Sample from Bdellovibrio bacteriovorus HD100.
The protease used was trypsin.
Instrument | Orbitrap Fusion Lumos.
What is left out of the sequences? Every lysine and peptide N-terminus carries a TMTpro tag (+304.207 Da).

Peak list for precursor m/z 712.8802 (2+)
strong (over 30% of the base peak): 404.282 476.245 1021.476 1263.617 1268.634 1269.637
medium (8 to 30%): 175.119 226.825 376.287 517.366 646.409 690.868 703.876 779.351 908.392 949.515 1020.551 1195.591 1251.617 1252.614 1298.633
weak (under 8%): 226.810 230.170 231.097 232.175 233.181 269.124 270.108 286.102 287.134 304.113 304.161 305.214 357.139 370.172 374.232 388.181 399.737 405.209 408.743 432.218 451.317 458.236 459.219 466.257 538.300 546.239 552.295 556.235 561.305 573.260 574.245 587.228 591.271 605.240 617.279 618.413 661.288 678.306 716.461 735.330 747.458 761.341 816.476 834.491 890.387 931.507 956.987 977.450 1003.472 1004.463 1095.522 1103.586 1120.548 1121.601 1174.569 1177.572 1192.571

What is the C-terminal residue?
The residue is arginine (R).

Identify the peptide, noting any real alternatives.
VLETSDATER
Confidence in the match: 0.99

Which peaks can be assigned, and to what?
175.119: y1 | 304.161: y2 | 405.209: y3 | 476.245: y4 | 591.271: y5 | 678.306: y6 | 779.351: y7 | 908.392: y8 | 1021.476: y9 | 404.282: b1 | 517.366: b2 | 646.409: b3 | 747.458: b4 | 834.491: b5 | 949.515: b6 | 1020.551: b7 | 1121.601: b8 | 287.134: y2-NH3 | 388.181: y3-NH3 | 458.236: y4-H2O | 459.219: y4-NH3 | 573.260: y5-H2O | 574.245: y5-NH3 | 761.341: y7-H2O | 890.387: y8-H2O | 1003.472: y9-H2O | 816.476: b5-H2O | 931.507: b6-H2O | 1103.586: b8-H2O | 376.287: a1 | 618.413: a3 | 703.876: p-H2O++ | 231.097: int ET | 286.102: int TSD-H2O | 304.113: int TSD | 305.214: intact tag